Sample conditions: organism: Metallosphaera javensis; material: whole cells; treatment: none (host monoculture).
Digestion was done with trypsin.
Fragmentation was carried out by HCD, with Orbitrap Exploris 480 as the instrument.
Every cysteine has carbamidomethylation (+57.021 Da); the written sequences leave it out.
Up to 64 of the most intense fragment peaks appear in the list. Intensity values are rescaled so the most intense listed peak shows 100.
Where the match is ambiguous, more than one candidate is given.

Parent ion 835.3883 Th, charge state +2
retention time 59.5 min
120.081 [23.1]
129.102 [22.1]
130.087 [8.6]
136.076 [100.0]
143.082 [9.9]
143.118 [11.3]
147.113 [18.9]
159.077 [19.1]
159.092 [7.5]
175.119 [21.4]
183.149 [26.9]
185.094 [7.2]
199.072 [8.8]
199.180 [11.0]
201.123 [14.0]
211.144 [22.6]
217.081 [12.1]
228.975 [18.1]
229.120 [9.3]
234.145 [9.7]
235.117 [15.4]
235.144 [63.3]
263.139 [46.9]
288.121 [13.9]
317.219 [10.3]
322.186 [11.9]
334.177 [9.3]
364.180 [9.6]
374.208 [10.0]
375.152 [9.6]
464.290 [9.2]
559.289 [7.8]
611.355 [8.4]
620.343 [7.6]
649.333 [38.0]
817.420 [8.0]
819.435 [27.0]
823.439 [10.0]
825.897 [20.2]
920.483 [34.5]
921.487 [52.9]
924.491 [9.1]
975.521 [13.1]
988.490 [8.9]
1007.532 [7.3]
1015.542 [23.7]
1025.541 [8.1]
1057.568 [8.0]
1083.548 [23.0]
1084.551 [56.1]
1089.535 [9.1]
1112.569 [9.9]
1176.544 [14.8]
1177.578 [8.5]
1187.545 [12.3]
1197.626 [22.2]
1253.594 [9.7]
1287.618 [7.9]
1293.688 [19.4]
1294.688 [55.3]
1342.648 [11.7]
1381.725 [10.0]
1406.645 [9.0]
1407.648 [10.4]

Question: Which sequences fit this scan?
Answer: {"VYACSTTM[Oxidation]EFFGLK": 0.90}

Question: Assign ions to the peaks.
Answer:
- immonium F, 120.081
- y1-H2O, 129.102
- y1-NH3, 130.087
- immonium Y, 136.076
- y1, 147.113
- a2, 235.144
- b2, 263.139
- y3, 317.219
- b3, 334.177
- y4, 464.290
- y5, 611.355
- y7-CH4SO, 823.439
- y8-CH4SO, 924.491
- y8, 988.490
- y9, 1089.535
- y10-CH4SO, 1112.569
- y10, 1176.544
- y12, 1407.648